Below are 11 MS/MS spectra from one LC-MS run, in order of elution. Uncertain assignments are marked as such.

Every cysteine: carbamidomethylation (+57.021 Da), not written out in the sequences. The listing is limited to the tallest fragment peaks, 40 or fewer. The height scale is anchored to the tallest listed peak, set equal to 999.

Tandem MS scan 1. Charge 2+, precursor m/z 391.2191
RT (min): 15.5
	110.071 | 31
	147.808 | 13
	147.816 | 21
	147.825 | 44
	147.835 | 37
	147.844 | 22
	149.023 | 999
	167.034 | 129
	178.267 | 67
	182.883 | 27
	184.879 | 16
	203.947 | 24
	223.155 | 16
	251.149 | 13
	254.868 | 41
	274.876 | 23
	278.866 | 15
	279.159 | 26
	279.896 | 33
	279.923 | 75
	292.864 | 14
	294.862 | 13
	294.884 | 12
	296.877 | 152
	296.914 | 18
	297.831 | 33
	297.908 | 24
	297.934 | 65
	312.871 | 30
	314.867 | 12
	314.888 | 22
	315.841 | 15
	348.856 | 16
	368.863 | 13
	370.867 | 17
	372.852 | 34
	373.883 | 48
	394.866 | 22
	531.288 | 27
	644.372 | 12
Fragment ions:
ion	m/z
y5	531.288
b2	251.149
a2	223.155
H immonium	110.071
Likeliest peptide: LHAPTSR (about even); HLAPTSR (less likely)
The peaks leave doubt about the order of one residue pair.
Precursor neutral mass: 780.424 Da

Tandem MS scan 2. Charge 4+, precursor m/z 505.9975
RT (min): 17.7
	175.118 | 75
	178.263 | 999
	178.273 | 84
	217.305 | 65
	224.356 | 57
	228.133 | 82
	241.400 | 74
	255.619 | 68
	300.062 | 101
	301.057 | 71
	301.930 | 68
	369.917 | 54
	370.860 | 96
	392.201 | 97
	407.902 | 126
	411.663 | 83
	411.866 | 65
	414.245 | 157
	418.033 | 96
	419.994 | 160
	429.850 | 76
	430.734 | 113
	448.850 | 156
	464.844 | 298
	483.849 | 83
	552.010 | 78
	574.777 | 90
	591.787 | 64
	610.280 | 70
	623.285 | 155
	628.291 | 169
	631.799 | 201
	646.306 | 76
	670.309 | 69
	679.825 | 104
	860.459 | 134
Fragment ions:
ion	m/z
y1	175.118
y4	414.245
y9	860.459
y9^2	430.734
y11^2	574.777
y12^2	631.799
b6	646.306
y12-17^2	623.285
y13-17^2	679.825
b6-18	628.291
Likeliest peptide: EKDTATLNCQSSGSKPAAR (highly likely)
Molecular formula: C80H137N27O32S
Calculated mass: 2019.9644 Da
Precursor neutral mass: 2019.961 Da

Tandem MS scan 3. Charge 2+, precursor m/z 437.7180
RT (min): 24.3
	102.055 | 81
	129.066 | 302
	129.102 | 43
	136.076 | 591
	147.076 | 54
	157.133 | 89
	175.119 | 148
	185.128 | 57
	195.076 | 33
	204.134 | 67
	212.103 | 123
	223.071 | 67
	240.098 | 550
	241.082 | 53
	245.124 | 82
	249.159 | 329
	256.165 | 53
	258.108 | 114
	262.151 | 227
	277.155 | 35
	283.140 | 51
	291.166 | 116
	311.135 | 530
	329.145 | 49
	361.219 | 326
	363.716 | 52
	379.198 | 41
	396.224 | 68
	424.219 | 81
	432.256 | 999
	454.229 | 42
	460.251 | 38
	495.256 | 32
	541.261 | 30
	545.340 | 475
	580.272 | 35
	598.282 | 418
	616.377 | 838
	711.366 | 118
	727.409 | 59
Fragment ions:
ion	m/z
y2	204.134
y3	291.166
y4	454.229
y5	541.261
y6	598.282
y7	711.366
b2	277.155
y1-18	129.102
y6-18	580.272
a2	249.159
Y immonium	136.076
Likeliest peptide: YLGSYSGK (almost certain)
Molecular formula: C40H59N9O13
Calculated mass: 873.4232 Da
Precursor neutral mass: 873.421 Da
Another precursor seems to contribute: EQALAVSR, 2+, precursor 437.24. Ions: y1 175.119, b2 258.108, y2 262.151, b3 329.145, y3 361.219, y4 432.256, y5 545.340, y6 616.377

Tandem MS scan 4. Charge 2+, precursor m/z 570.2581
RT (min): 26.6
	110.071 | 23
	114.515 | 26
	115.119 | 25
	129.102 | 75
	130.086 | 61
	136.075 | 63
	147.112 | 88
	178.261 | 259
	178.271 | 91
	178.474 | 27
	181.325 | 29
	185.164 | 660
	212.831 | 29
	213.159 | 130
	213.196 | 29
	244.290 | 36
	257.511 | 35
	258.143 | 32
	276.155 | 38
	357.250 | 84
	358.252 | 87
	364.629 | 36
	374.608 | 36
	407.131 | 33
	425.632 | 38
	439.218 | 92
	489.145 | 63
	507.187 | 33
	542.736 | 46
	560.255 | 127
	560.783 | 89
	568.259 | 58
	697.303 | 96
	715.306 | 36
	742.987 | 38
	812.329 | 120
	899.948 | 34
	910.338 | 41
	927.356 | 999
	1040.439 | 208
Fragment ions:
ion	m/z
y1	147.112
y2	276.155
y3	439.218
y4	568.259
y5	697.303
y6	812.329
y7	927.356
y8	1040.439
b2	213.159
y1-18	129.102
y1-17	130.086
y2-18	258.143
y7-17	910.338
a2	185.164
int DDEE	489.145
Y immonium	136.075
Likeliest peptide: VIDDEEYEK (highly likely)
Molecular formula: C49H74N10O21
Calculated mass: 1138.5030 Da
Precursor neutral mass: 1138.502 Da

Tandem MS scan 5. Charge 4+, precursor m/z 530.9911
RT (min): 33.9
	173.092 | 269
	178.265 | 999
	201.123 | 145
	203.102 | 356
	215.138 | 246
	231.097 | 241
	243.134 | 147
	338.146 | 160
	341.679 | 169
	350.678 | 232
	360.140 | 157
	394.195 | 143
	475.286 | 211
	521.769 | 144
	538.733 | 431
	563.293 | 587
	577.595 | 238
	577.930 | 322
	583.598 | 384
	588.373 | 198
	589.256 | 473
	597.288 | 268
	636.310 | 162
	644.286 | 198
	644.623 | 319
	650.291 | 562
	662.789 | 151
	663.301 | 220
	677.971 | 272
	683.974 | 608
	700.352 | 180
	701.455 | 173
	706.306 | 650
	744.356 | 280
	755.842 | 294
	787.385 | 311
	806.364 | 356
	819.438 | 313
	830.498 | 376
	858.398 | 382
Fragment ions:
ion	m/z
y5	563.293
y6	700.352
y6^2	350.678
y7	787.385
y7^2	394.195
y9^2	538.733
y10^2	589.256
y11^2	662.789
y12^2	706.306
y13^2	755.842
y14^2	806.364
y15^3	583.598
y17^3	650.291
y18^3	683.974
b2	173.092
int TV	201.123
int AEH	338.146
Likeliest peptide: ATAEHTVSFTCESHGFSPR (almost certain)
Molecular formula: C90H133N27O31S
Calculated mass: 2119.9382 Da
Precursor neutral mass: 2119.935 Da

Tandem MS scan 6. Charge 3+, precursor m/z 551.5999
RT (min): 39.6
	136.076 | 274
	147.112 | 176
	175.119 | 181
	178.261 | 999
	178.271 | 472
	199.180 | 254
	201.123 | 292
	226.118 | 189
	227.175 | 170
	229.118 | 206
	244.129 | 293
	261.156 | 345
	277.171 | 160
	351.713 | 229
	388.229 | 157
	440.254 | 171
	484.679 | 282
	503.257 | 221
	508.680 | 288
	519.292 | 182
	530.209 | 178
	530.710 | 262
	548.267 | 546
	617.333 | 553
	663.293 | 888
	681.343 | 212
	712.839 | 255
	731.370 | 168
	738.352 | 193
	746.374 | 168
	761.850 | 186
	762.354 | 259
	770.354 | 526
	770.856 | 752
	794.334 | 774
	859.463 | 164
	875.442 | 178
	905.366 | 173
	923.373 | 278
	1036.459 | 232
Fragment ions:
ion	m/z
y1	147.112
y2	261.156
y5	548.267
y6	663.293
y7	794.334
y8	923.373
y9	1036.459
y12^2	712.839
y13^2	770.354
b2	229.118
b5	617.333
b7	859.463
y2-17	244.129
y8-18	905.366
y13-64^2	738.352
a2	201.123
y13^2 13C	770.856
Likeliest peptide: IDKLM(ox)IEMDGTENK (almost certain)
Molecular formula: C68H117N17O26S2
Calculated mass: 1651.7797 Da
Precursor neutral mass: 1651.778 Da

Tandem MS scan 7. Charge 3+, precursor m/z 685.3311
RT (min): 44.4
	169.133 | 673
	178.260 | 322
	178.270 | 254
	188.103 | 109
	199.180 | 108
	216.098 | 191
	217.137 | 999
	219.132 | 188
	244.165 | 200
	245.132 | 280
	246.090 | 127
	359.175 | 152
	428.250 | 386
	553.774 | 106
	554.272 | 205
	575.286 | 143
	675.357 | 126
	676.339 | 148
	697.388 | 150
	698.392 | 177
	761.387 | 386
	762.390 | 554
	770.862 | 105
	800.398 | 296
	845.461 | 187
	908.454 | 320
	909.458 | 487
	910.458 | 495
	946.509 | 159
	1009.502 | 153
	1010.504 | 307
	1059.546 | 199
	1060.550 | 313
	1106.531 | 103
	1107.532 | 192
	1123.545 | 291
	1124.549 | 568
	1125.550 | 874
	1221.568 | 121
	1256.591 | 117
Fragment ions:
ion	m/z
y14^2	770.862
b10-17	910.458
Likeliest peptide: LSNAQGVVSAFSTM(ox)M(ox)SVHR (about even)
Precursor neutral mass: 2052.971 Da
Another precursor seems to contribute: IMNTFSVM(ox)PSPK, 2+, precursor 684.34. Ions: y2 244.165, b2 245.132, b3 359.175, y4 428.250, y5 575.286, y7 761.387, y8 908.454, y9 1009.502, y10 1123.545, b11 1221.568

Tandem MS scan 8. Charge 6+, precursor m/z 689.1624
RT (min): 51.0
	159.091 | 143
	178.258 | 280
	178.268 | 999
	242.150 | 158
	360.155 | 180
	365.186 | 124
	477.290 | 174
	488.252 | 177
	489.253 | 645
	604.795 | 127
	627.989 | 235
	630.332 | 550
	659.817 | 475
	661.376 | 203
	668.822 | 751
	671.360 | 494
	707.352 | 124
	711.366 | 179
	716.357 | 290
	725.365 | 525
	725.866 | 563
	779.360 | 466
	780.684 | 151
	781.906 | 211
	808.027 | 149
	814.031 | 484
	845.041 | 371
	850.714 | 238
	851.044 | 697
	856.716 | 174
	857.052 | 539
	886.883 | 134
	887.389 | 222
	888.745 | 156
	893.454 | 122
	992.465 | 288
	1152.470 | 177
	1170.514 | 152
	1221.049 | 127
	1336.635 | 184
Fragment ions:
ion	m/z
y3	365.186
y7	779.360
y10	1152.470
y21^3	814.031
y22^3	856.716
b11^2	604.795
b13	1336.635
b13^2	668.822
b14^2	725.365
b15^2	781.906
b13-18^2	659.817
b14-18^2	716.357
int AGI	242.150
b14^2 13C	725.866
Likeliest peptide: ESKPPKPADEEAGIIQTSTEHIFSEQKDEEPTTDMSK (about even)
Precursor neutral mass: 4128.931 Da

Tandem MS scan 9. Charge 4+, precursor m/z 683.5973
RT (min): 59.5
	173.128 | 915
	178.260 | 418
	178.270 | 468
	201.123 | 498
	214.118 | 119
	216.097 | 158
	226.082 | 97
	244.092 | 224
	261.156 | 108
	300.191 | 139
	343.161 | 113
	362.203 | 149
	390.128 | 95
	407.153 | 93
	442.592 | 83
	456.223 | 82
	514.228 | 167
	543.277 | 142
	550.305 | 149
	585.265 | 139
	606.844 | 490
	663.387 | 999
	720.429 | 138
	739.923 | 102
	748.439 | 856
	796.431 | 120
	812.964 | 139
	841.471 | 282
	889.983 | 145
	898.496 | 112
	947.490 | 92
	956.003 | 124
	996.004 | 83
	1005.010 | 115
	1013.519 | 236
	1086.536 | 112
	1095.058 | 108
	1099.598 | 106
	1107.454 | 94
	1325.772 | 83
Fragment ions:
ion	m/z
y2	261.156
y3	362.203
y7	796.431
y9	1099.598
y9^2	550.305
y10^2	606.844
y11	1325.772
y11^2	663.387
y11^3	442.592
y13^2	748.439
y14^2	812.964
y15^2	841.471
y16^2	898.496
y17^2	956.003
y18^2	1013.519
y19^2	1095.058
b2	201.123
b3	300.191
b5	543.277
b10	1107.454
y13-17^2	739.923
y16-17^2	889.983
y17-17^2	947.490
y18-17^2	1005.010
y19-17^2	1086.536
a2	173.128
int VN	214.118
int TN	216.097
int NE-18	226.082
int NE	244.092
int VNE	343.161
int NEY	407.153
Likeliest peptide: SLVNEYDDNGEGIILFRPSHLTNK (almost certain)
Molecular formula: C120H187N33O40
Calculated mass: 2730.3613 Da
Precursor neutral mass: 2730.360 Da

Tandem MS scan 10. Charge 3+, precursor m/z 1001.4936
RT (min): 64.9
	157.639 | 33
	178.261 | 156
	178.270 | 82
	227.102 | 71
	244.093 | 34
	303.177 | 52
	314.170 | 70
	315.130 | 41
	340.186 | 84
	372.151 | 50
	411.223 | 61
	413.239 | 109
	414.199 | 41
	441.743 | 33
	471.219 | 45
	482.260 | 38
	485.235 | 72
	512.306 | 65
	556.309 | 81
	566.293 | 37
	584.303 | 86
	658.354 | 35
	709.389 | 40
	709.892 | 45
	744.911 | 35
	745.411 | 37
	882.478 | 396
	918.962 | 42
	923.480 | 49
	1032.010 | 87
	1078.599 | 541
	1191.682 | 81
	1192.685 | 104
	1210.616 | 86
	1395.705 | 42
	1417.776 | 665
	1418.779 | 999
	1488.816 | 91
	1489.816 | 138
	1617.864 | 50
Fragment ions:
ion	m/z
y6	658.354
b2	244.093
Likeliest peptide: ENGHVTISGSPEELGTPGPSLADVPGLESR (about even)
Precursor neutral mass: 3001.459 Da

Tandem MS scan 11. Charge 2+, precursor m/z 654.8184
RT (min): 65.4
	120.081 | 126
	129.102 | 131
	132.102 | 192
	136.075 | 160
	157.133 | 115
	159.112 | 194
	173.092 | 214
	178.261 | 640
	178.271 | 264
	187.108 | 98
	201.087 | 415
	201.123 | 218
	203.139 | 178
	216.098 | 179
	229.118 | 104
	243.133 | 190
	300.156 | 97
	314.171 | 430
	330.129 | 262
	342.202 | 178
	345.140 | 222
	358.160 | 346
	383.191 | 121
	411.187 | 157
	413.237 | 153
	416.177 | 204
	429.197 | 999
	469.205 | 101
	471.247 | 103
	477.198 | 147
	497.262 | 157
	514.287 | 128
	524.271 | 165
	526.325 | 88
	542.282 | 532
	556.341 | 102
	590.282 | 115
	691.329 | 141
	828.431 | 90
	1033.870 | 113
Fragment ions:
ion	m/z
y1	132.102
y2	203.139
b2	201.087
b3	330.129
b4	477.198
b5	590.282
b6	691.329
y3-18	314.171
a2	173.092
int SQE	345.140
int ASQE	416.177
F immonium	120.081
Likeliest peptide: AEEFLTASQEAL (almost certain)
Molecular formula: C57H89N13O22
Calculated mass: 1307.6245 Da
Precursor neutral mass: 1307.622 Da

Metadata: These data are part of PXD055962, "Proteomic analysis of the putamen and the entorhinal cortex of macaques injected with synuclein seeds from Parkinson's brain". Baboons were injected in the striatum with small or large alpha-synuclein proteopathic seeds purified from Parkinson's disease brains to study prion-like spreading in primates. Proteomics of the putamen (local) and entorhinal cortex (distant) was performed to assess temporal and spatial responses to seed injection. Recorded for this sample: organism: Papio (baboon). Cleaved with trypsin. Which instrument and fragmentation? Orbitrap Fusion Lumos and HCD.